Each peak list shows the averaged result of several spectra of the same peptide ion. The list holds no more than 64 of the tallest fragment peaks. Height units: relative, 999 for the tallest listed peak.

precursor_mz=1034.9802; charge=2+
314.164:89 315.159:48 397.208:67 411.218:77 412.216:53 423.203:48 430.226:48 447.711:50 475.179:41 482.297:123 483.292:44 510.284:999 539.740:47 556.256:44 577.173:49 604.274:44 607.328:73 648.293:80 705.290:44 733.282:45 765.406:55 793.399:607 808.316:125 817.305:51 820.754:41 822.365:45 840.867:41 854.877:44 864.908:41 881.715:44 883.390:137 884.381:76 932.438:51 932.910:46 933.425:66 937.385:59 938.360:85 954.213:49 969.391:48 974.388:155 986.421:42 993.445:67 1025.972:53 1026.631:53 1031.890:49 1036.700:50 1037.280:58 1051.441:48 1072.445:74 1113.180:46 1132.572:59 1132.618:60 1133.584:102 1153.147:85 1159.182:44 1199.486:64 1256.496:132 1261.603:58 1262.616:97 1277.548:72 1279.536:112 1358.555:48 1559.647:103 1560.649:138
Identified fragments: 648.293 = y6 | 808.316 = y7 +C[Carbamidomethyl] | 1559.647 = y14 | 314.164 = b3 +IAE | 411.218 = b4 +P | 510.284 = b5 +V | 607.328 = b6 +P | 793.399 = b8 +GE | 1132.572 = b11 +PEI | 1261.603 = b12 +E | 482.297 = a5 | 765.406 = a8 | 1025.972 = p-H2O^2 | 397.208 = int(AEPV) | 483.292 = a5 13C | 1560.649 = y14 13C
Candidates: {"IAEPVPGEPEIEC[Carbamidomethyl]TGEGVW": "90%"}
Chemical formula: C91H137N21O32S; Monoisotopic mass: 2067.9459 Da; Explained intensity: 48%; Bond coverage: 8 of 18; Order not shown by the fragments: I1-E3, G7-E8, P9-I11, T14-W19

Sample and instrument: The biological source of the sample is Zea mays. Ions fragmented via CID.